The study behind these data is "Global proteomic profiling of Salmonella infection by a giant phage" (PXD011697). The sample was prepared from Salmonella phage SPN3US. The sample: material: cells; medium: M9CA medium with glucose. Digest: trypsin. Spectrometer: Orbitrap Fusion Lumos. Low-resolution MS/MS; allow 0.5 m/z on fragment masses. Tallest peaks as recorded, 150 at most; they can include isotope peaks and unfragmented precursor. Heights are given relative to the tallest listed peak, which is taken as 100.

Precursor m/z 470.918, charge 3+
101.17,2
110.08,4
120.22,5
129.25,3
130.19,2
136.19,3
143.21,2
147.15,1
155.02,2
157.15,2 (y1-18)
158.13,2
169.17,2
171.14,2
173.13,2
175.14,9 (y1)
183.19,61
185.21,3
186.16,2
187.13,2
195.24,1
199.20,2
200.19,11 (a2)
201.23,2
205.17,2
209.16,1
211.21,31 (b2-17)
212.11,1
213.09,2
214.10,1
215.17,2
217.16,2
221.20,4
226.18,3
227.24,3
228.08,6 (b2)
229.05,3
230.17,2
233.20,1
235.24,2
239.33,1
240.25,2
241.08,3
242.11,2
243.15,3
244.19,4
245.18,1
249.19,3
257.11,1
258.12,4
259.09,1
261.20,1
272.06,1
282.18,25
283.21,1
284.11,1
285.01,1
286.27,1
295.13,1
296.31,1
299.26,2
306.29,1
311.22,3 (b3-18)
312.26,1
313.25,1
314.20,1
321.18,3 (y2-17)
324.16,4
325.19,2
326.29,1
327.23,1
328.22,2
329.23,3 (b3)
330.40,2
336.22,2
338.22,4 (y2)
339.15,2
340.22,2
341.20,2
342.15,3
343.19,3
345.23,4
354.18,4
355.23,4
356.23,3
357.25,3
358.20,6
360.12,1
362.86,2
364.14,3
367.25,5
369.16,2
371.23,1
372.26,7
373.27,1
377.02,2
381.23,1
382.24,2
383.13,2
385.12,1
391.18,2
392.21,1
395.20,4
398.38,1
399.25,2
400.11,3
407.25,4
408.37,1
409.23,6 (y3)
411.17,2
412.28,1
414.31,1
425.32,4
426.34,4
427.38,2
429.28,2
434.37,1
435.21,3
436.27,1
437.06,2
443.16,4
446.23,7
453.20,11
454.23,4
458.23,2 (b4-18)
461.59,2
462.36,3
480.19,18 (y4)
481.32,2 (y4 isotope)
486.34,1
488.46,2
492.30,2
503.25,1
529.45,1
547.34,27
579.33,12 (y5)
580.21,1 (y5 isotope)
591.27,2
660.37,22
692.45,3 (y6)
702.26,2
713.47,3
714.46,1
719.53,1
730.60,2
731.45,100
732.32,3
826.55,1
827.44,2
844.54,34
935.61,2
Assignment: NITFDQLVAAYR
Reliability: 0.99
PTMs: none; Molecular formula: C64H99N17O19; Monoisotopic mass: 1409.7303 Da; Explained intensity: 17%; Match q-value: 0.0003; Neutral mass: 1409.732 Da; Order not shown by the fragments: N1-I2, F4-Q6